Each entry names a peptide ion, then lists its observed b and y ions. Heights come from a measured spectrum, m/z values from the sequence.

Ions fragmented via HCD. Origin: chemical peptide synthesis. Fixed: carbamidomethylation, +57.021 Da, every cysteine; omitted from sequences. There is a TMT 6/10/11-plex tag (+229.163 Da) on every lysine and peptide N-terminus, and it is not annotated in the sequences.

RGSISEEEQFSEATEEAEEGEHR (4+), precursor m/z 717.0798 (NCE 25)
498.242   33 = y4, 623.317   67 = b9^2, 627.284   33 = y5, 696.852   67 = b10^2, 740.367   33 = b11^2, 756.327   67 = y6, 804.889   100 = b12^2, 827.364   67 = y7, 840.407   100 = b13^2, 890.931   67 = b14^2
955.452   67 = b15^2, 956.407   67 = y8, 1019.974   67 = b16^2, 1055.492   33 = b17^2, 1085.449   33 = y9

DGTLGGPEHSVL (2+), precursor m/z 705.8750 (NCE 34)
132.102   2 = y1, 345.197   22 = b1, 402.219   2 = b2, 455.261   10 = y4, 503.266   15 = b3, 533.780   21 = y11^2, 547.277   100 = b9^2, 590.793   78 = b10^2, 616.350   20 = b4, 640.328   13 = b11^2
673.372   43 = b5, 730.393   58 = b6, 827.446   3 = b7, 956.489   93 = b8

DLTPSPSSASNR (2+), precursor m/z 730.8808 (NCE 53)
175.119   23 = y1, 289.162   3 = y2, 345.197   100 = b1, 447.231   3 = y4, 458.281   20 = b2, 534.263   2 = y5, 559.329   16 = b3, 621.295   1 = y6, 718.348   2 = y7, 743.414   4 = b5
902.433   1 = y9

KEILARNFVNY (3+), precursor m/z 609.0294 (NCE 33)
182.081   50 = y1, 294.218   24 = b1^2, 296.124   40 = y2, 358.739   100 = b2^2, 395.193   3 = y3, 415.281   47 = b3^2, 471.823   29 = b4^2, 507.342   14 = b5^2, 585.392   9 = b6^2, 642.414   12 = b7^2
715.948   34 = b8^2, 765.482   41 = b9^2, 812.405   3 = y6, 822.503   40 = b10^2, 883.442   10 = y7, 996.526   17 = y8, 1109.610   10 = y9, 1238.653   5 = y10

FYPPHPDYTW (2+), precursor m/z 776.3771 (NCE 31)
205.097   5 = y1, 306.145   6 = y2, 377.239   19 = b1, 436.237   25 = b5^2, 484.763   2 = b6^2, 540.302   77 = b2, 542.277   71 = b7^2, 623.808   30 = b8^2, 637.355   14 = b3, 681.288   35 = y5
734.407   3 = b4, 818.347   3 = y6, 871.466   100 = b5, 915.400   4 = y7, 1012.452   14 = y8, 1083.546   3 = b7, 1175.516   3 = y9

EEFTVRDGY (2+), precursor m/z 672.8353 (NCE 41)
182.081   23 = y1, 239.103   9 = y2, 354.130   5 = y3, 359.213   41 = b1, 488.255   82 = b2, 496.274   16 = b6^2, 510.231   15 = y4, 553.788   21 = b7^2, 582.298   3 = b8^2, 609.299   10 = y5
635.324   82 = b3, 710.347   15 = y6, 736.371   100 = b4, 835.440   25 = b5, 857.415   30 = y7, 986.458   31 = y8

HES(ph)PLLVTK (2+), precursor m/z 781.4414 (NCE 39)
367.229   94 = b1, 376.276   100 = y1, 477.323   84 = y2, 496.272   49 = b2, 576.392   55 = y3, 689.476   32 = y4, 802.560   7 = y5, 899.613   53 = y6

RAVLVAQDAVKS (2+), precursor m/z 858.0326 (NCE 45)
386.271   77 = b1, 420.287   9 = b6^2, 457.308   21 = b2, 463.308   49 = y2, 541.830   31 = b8^2, 556.377   27 = b3, 562.376   8 = y3, 633.413   42 = y4, 669.461   19 = b4, 748.440   8 = y5
768.529   14 = b5, 839.566   28 = b6, 947.536   12 = y7, 1082.652   100 = b8, 1153.689   11 = b9

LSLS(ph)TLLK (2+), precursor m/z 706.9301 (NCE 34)
343.254   91 = b1, 376.276   100 = y1, 430.286   54 = b2, 489.360   51 = y2, 543.370   37 = b3, 602.444   22 = y3, 703.492   57 = y4, 870.490   8 = y5, 924.500   4 = b6, 1037.584   7 = b7
1070.606   7 = y7

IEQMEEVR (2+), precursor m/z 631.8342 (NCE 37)
175.119   62 = y1, 274.187   100 = y2, 343.254   24 = b1, 403.230   18 = y3, 472.297   28 = b2, 532.273   4 = y4, 600.355   46 = b3, 663.313   7 = y5, 731.396   34 = b4, 791.372   19 = y6
860.439   53 = b5, 920.414   33 = y7, 989.481   70 = b6, 1088.550   16 = b7

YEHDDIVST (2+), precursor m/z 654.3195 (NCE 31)
207.098   2 = y2, 387.685   4 = b4^2, 445.198   100 = b5^2, 501.740   24 = b6^2, 522.276   3 = b2, 551.274   4 = b7^2, 594.790   2 = b8^2, 659.335   3 = b3, 774.362   2 = b4, 889.389   14 = b5
1002.473   6 = b6, 1101.541   3 = b7

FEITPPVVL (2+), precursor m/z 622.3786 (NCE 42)
132.102   5 = y1, 231.170   19 = y2, 377.239   15 = b1, 427.292   2 = y4, 506.281   70 = b2, 524.344   8 = y5, 619.365   53 = b3, 720.413   100 = b4, 817.466   4 = b5, 914.518   1 = b6
1013.587   5 = b7

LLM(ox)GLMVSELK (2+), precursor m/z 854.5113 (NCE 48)
343.254   100 = b1, 376.276   41 = y1, 456.338   36 = b2, 489.360   21 = y2, 603.374   2 = b3, 618.402   8 = y3, 660.395   3 = b4, 705.434   13 = y4, 773.479   2 = b5, 804.503   5 = y5
904.520   1 = b6, 935.543   3 = y6, 1105.649   2 = y8

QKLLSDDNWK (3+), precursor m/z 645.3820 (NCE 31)
358.247   16 = b2^2, 376.276   28 = y1, 414.789   34 = b3^2, 471.331   58 = b4^2, 514.847   18 = b5^2, 562.355   19 = y2, 572.361   88 = b6^2, 629.874   100 = b7^2, 676.398   54 = y3, 686.895   35 = b8^2
715.487   3 = b2, 779.935   13 = b9^2, 788.959   24 = y9^2, 791.425   39 = y4, 828.571   4 = b3, 906.452   14 = y5, 941.655   3 = b4, 993.484   38 = y6, 1106.568   14 = y7, 1143.714   4 = b6
1219.652   6 = y8, 1258.741   4 = b7, 1372.784   5 = b8, 1558.863   2 = b9